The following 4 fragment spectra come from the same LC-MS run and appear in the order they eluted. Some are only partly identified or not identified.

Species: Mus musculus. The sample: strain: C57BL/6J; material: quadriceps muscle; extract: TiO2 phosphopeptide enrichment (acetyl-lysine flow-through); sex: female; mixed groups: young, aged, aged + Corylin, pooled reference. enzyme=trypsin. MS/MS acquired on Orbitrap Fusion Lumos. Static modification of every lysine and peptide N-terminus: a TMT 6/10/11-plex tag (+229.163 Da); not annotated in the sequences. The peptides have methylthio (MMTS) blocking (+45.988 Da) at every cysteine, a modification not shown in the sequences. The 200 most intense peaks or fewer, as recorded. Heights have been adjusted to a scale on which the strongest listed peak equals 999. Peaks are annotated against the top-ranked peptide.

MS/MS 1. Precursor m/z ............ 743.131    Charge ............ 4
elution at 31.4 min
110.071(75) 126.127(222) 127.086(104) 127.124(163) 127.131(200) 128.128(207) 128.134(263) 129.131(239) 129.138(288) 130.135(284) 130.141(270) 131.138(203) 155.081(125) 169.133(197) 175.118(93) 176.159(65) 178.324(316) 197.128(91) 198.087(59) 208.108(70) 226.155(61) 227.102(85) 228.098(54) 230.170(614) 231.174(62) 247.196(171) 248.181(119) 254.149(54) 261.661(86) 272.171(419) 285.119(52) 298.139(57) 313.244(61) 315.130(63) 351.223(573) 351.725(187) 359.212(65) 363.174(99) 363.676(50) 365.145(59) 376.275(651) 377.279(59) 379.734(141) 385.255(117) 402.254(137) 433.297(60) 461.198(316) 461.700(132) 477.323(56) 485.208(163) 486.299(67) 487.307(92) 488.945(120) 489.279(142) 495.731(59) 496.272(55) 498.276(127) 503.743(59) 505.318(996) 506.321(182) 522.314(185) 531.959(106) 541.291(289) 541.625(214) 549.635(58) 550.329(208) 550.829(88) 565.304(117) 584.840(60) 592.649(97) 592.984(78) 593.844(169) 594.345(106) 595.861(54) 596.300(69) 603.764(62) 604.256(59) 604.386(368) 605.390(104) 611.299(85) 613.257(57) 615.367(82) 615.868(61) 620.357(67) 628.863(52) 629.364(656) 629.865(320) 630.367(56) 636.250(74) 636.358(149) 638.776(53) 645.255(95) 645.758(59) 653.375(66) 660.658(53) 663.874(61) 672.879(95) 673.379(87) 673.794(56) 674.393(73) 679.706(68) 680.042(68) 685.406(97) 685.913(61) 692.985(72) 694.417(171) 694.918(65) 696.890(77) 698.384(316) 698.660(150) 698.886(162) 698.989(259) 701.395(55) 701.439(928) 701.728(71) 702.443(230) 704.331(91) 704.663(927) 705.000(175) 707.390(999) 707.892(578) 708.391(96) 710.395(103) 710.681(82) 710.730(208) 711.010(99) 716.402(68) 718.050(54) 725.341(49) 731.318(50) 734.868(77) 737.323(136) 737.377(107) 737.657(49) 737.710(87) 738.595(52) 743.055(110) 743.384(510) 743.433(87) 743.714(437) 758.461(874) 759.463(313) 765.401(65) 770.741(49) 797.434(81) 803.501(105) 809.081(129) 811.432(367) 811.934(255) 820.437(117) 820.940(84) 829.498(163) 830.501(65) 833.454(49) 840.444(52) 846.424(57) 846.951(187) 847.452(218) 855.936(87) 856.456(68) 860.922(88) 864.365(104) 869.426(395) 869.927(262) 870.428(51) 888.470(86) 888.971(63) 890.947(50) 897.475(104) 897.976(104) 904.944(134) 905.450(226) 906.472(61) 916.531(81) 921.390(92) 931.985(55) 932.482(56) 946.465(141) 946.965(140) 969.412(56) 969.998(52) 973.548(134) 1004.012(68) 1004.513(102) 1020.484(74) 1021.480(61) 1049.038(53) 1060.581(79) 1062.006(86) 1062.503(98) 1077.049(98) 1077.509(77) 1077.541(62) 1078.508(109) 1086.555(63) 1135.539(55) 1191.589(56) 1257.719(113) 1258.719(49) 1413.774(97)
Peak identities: reporter at 126.127, internal GP-CO at 127.086, reporter at 127.124, reporter at 127.131, reporter at 128.128, reporter at 128.134, reporter at 129.131, reporter at 129.138, reporter at 130.135, reporter at 130.141, reporter at 131.138, internal GP at 155.081, internal PV-CO at 169.133, internal PV at 197.128, internal PE at 227.102, tag ion at 230.170, tag ion iso1 at 231.174, internal GPV at 254.149, internal PEA at 298.139, y4²⁺ at 351.223, y4²⁺ iso1 at 351.725, y1 at 376.275, y1 iso1 at 377.279, y5²⁺ at 379.734, b3²⁺ at 402.254, b5²⁺ at 486.299, y2-H2O at 487.307, y2 at 505.318, y2 iso1 at 506.321, b6²⁺ at 550.329, b6²⁺ iso1 at 550.829, b7-H2O²⁺ at 584.840, b7²⁺ at 593.844, b7²⁺ iso1 at 594.345, y3 at 604.386, y3 iso1 at 605.390, b8-H2O²⁺ at 620.357, b8²⁺ at 629.364, b8²⁺ iso1 at 629.865, b8²⁺ iso2 at 630.367, b9-H2O²⁺ at 663.874, b9²⁺ at 672.879, b9²⁺ iso1 at 673.379, y4 at 701.439, y4 iso1 at 702.443, b10-H3PO4²⁺ at 707.390, b10-H3PO4²⁺ iso1 at 707.892, b10-H3PO4²⁺ iso2 at 708.391, y5 at 758.461, y5 iso1 at 759.463, b3 at 803.501, b12-H3PO4²⁺ at 820.437, b12-H3PO4²⁺ iso1 at 820.940, y6 at 829.498, y6 iso1 at 830.501, b12²⁺ at 869.426, b12²⁺ iso1 at 869.927, b12²⁺ iso2 at 870.428, b13²⁺ at 904.944, b13²⁺ iso1 at 905.450, b14-H3PO4²⁺ at 906.472, y7 at 916.531, b14-H2O²⁺ at 946.465, b14-H2O²⁺ iso1 at 946.965, y8 at 973.548, y9 at 1060.581, b17-H2O²⁺ at 1062.006, b17-H2O²⁺ iso1 at 1062.503, b8 at 1257.719, b8 iso1 at 1258.719, b10-H3PO4 at 1413.774
Peptide matches:
#1 SEKPAQSASS(+79.97)PEATSGSAGPVEK - 95%
Organism: Mus musculus

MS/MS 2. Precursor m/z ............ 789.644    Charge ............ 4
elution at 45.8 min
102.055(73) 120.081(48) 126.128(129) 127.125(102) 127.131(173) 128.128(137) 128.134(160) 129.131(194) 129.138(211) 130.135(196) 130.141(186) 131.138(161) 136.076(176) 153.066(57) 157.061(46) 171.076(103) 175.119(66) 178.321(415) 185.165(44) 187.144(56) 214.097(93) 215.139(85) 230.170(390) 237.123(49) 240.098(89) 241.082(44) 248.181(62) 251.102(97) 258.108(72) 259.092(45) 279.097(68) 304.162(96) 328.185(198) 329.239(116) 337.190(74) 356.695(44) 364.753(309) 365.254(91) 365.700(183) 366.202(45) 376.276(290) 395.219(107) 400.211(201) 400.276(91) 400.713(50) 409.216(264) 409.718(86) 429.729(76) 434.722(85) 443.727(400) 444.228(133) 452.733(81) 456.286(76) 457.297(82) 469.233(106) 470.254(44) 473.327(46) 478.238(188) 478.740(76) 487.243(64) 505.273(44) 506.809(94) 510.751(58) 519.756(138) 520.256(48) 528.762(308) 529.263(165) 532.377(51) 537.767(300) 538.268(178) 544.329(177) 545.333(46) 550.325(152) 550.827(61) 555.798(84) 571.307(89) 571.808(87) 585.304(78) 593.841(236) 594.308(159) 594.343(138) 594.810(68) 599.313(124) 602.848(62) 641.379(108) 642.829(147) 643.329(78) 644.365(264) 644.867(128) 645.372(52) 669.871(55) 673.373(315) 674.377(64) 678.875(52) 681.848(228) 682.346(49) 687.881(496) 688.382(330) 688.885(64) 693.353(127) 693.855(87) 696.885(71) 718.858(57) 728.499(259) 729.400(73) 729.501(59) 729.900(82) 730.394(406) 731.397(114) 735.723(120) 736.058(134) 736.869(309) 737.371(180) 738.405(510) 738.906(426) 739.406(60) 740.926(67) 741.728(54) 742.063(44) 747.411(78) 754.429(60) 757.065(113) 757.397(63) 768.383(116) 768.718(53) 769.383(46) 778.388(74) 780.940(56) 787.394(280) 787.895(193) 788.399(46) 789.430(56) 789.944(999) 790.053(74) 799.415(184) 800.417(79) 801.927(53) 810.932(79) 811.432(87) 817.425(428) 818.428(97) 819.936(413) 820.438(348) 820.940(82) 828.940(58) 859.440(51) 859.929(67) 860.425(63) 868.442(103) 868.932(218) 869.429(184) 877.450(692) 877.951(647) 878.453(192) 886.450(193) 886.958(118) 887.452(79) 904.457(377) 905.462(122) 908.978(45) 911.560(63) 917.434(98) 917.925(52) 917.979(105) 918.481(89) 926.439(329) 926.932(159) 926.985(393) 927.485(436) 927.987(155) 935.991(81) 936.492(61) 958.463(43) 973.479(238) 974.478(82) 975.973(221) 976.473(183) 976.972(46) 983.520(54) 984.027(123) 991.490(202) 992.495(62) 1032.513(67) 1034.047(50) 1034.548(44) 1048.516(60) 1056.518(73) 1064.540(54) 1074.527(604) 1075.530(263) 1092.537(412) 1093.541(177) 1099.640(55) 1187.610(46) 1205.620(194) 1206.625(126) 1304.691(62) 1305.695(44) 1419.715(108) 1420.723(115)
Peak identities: imm E at 102.055, reporter at 126.128, reporter at 127.125, reporter at 127.131, reporter at 128.128, reporter at 128.134, reporter at 129.131, reporter at 129.138, reporter at 130.135, reporter at 130.141, reporter at 131.138, imm Y at 136.076, internal TL-CO at 187.144, internal TL at 215.139, tag ion at 230.170, internal DY-CO at 251.102, internal DY at 279.097, internal LVD at 328.185, b1 at 329.239, y4²⁺ at 364.753, y4²⁺ iso1 at 365.254, y1 at 376.276, b2 at 400.276, y7-H3PO4²⁺ at 456.286, b3 at 457.297, y7²⁺ at 505.273, y8-H3PO4²⁺ at 506.809, y2 at 532.377, b4 at 544.329, b4 iso1 at 545.333, y9-H3PO4²⁺ at 550.325, y9-H3PO4²⁺ iso1 at 550.827, y8²⁺ at 555.798, y10-H3PO4²⁺ at 593.841, y10-H3PO4²⁺ iso1 at 594.343, y9²⁺ at 599.313, y10²⁺ at 642.829, y10²⁺ iso1 at 643.329, y11-H3PO4²⁺ at 644.365, y11-H3PO4²⁺ iso1 at 644.867, y11-H3PO4²⁺ iso2 at 645.372, b5 at 673.373, b5 iso1 at 674.377, y12-H3PO4²⁺ at 687.881, y12-H3PO4²⁺ iso1 at 688.382, y12-H3PO4²⁺ iso2 at 688.885, y11²⁺ at 693.353, y11²⁺ iso1 at 693.855, y4 at 728.499, y4 iso1 at 729.501, b6 at 730.394, b6 iso1 at 731.397, y12²⁺ at 736.869, y12²⁺ iso1 at 737.371, y13-H3PO4²⁺ at 738.405, y13-H3PO4²⁺ iso1 at 738.906, y13-H3PO4²⁺ iso2 at 739.406, y13-H2O²⁺ at 778.388, y13²⁺ at 787.394, y13²⁺ iso1 at 787.895, y13²⁺ iso2 at 788.399, a7 at 789.430, b7-H2O at 799.415, b7-H2O iso1 at 800.417, b7 at 817.425, b7 iso1 at 818.428, y14-H3PO4²⁺ at 819.936, y14-H3PO4²⁺ iso1 at 820.438, y14-H3PO4²⁺ iso2 at 820.940, y14²⁺ at 868.932, y14²⁺ iso1 at 869.429, y15-H3PO4²⁺ at 877.450, y15-H3PO4²⁺ iso1 at 877.951, y15-H3PO4²⁺ iso2 at 878.453, b8-H2O at 886.450, b8-H2O iso1 at 887.452, b8 at 904.457, b8 iso1 at 905.462, y7-H3PO4 at 911.560, y15-H2O²⁺ at 917.434, y15-NH3²⁺ at 917.925, y15²⁺ at 926.439, y15²⁺ iso1 at 926.932, y16-H3PO4²⁺ at 926.985, y16-H3PO4²⁺ iso1 at 927.485, y16-H3PO4²⁺ iso2 at 927.987, b9-H2O at 973.479, b9-H2O iso1 at 974.478, y16²⁺ at 975.973, y16²⁺ iso1 at 976.473, y16²⁺ iso2 at 976.972, y17-H3PO4²⁺ at 983.520, y17-H3PO4²⁺ iso1 at 984.027, b9 at 991.490, b9 iso1 at 992.495, y17²⁺ at 1032.513, y18-H3PO4²⁺ at 1034.047, y18-H3PO4²⁺ iso1 at 1034.548, a10 at 1064.540, b10-H2O at 1074.527, b10-H2O iso1 at 1075.530, b10 at 1092.537, b10 iso1 at 1093.541, y9-H3PO4 at 1099.640, b11-H2O at 1187.610, b11 at 1205.620, b11 iso1 at 1206.625, b12 at 1304.691, b12 iso1 at 1305.695, b13 at 1419.715, b13 iso1 at 1420.723
Peptide matches:
#1 VAGSEGSSSTLVDYTSTSSTGGS(+79.97)PVRK - 98%
Organism: Mus musculus

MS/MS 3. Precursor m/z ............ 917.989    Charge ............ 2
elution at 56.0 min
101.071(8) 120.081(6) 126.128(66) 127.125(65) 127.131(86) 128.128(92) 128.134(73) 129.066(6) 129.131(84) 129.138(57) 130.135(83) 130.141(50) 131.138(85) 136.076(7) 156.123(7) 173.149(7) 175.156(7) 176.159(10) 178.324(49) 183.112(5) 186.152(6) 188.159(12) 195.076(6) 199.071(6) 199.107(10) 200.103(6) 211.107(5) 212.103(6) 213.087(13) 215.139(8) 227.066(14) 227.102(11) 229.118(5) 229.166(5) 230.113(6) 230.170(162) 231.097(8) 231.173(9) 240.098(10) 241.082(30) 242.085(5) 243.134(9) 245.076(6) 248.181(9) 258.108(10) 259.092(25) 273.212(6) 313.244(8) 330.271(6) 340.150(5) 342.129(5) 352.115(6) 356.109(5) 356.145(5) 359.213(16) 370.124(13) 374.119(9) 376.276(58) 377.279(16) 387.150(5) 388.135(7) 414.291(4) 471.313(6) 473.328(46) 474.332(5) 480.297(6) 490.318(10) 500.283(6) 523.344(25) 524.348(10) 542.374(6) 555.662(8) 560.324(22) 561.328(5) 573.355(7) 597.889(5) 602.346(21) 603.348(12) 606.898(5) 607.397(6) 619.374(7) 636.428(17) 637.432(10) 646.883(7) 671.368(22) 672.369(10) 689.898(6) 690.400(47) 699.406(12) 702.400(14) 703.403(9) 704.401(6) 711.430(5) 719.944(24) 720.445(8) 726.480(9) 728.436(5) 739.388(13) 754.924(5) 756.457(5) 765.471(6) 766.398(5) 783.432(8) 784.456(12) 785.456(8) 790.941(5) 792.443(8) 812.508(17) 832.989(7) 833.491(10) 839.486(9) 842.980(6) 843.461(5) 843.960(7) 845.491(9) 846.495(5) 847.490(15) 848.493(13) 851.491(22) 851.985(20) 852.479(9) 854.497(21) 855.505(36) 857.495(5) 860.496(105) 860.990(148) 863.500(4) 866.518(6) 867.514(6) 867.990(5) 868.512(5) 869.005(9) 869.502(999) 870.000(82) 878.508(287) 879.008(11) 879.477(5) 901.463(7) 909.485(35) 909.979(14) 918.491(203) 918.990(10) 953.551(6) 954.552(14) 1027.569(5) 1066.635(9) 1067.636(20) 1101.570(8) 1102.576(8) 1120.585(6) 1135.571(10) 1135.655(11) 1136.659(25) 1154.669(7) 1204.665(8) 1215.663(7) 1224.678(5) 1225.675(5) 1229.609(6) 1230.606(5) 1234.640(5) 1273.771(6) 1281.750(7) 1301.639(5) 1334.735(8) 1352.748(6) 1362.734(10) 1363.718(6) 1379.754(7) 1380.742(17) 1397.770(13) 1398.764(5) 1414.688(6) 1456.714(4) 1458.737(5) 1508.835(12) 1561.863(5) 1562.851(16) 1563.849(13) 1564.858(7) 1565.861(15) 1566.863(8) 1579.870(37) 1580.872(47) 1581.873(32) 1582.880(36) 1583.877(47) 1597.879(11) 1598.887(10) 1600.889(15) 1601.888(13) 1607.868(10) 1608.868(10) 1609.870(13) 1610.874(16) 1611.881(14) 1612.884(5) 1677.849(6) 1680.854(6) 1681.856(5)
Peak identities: imm F at 120.081, reporter at 126.128, reporter at 127.125, reporter at 127.131, reporter at 128.128, reporter at 128.134, reporter at 129.131, reporter at 129.138, reporter at 130.135, reporter at 130.141, reporter at 131.138, tag ion at 230.170, tag ion iso1 at 231.173, b1 at 359.213, y1 at 376.276, y1 iso1 at 377.279, y2 at 523.344, y2 iso1 at 524.348, b3 at 602.346, b3 iso1 at 603.348, y3 at 636.428, y3 iso1 at 637.432, b4-H3PO4 at 671.368, b4-H3PO4 iso1 at 672.369, y10-H3PO4²⁺ at 689.898, y4 at 765.471, b5-H3PO4 at 784.456, b5-H3PO4 iso1 at 785.456, y5 at 866.518, y5 iso1 at 867.514, y5 iso2 at 868.512, prec-H3PO4²⁺ at 869.005, y6 at 953.551, y7 at 1066.635, b8-H3PO4 at 1101.570, b8-H3PO4 iso1 at 1102.576, y8-H3PO4 at 1135.655
Peptide matches:
#1 ESRS(+79.97)LSTELFK - 30%
#2 ESRS(+79.97)LSTEIFK - 30%
#3 ESRSLS(+79.97)TELFK - 15%
#4 ESRSLST(+79.97)ELFK - 10%

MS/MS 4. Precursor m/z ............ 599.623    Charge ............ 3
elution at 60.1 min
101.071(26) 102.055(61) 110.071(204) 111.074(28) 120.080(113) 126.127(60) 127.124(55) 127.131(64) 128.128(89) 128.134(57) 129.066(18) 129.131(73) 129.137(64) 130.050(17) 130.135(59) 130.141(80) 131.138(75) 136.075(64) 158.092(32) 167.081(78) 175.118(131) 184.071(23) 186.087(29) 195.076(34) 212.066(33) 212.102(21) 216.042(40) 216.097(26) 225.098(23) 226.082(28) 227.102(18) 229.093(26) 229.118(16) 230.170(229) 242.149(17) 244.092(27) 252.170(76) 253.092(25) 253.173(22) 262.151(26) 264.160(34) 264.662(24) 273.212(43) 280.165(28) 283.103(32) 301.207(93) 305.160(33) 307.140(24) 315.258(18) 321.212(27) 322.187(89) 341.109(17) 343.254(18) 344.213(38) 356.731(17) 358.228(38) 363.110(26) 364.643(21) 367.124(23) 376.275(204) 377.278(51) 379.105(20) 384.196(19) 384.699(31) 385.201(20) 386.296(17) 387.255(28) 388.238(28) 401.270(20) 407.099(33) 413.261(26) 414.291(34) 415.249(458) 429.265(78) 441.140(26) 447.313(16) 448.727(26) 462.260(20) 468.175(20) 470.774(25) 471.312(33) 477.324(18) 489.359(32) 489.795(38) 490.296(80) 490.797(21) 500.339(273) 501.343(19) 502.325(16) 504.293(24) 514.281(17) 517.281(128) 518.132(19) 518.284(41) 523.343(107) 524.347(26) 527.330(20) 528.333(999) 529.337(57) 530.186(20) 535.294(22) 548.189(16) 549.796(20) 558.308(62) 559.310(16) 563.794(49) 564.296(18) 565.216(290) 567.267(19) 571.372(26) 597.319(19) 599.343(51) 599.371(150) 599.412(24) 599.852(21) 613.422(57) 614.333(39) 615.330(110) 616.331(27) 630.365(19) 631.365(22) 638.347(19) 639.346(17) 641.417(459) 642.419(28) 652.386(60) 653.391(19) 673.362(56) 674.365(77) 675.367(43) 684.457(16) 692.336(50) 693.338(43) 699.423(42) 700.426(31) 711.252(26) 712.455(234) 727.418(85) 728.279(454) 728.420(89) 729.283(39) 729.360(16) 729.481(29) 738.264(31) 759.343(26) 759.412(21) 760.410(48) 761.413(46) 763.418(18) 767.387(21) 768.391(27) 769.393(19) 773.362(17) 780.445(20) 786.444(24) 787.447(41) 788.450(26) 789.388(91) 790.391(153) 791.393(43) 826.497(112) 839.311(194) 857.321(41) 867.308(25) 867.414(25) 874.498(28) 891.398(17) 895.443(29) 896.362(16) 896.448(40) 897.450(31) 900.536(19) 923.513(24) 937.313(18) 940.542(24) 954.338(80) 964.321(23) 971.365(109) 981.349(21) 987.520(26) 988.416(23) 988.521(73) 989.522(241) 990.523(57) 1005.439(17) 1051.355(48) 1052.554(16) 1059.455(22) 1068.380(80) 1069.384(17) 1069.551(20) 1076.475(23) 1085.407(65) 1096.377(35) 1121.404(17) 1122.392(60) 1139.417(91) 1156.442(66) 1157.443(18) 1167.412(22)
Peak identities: imm E at 102.055, imm F at 120.080, reporter at 126.127, reporter at 127.124, reporter at 127.131, reporter at 128.128, reporter at 128.134, reporter at 129.131, reporter at 129.137, reporter at 130.135, reporter at 130.141, reporter at 131.138, imm Y at 136.075, y1-NH3 at 158.092, y1 at 175.118, internal AN at 186.087, imm Y(ph) at 216.042, internal NE-CO at 216.097, internal NE-H2O at 226.082, internal NN at 229.093, tag ion at 230.170, internal NE at 244.092, a1 at 273.212, b1 at 301.207, y2-NH3 at 305.160, y2 at 322.187, y4²⁺ at 364.643, internal YY(+79.97)-CO at 379.105, a2 at 387.255, internal YY(+79.97) at 407.099, b2 at 415.249, a3 at 500.339, a3 iso1 at 501.343, b3 at 528.333, b3 iso1 at 529.337, y3-NH3 at 548.189, y3 at 565.216, a4 at 613.422, b4 at 641.417, b4 iso1 at 642.419, a5 at 684.457, y4-NH3 at 711.252, b5 at 712.455, y4 at 728.279, y4 iso1 at 729.283, b6 at 826.497, y5-H2O at 839.311, y5 at 857.321, b7-NH3 at 923.513, b7 at 940.542, y6-NH3 at 954.338, y6 at 971.365, b8-NH3 at 1052.554, y7-NH3 at 1068.380, y7-NH3 iso1 at 1069.384, y7 at 1085.407, y8-NH3 at 1139.417, y8 at 1156.442, y8 iso1 at 1157.443
Peptide matches:
#1 ANLLANNEYY(+79.97)FR - 98%
Organism: Mus musculus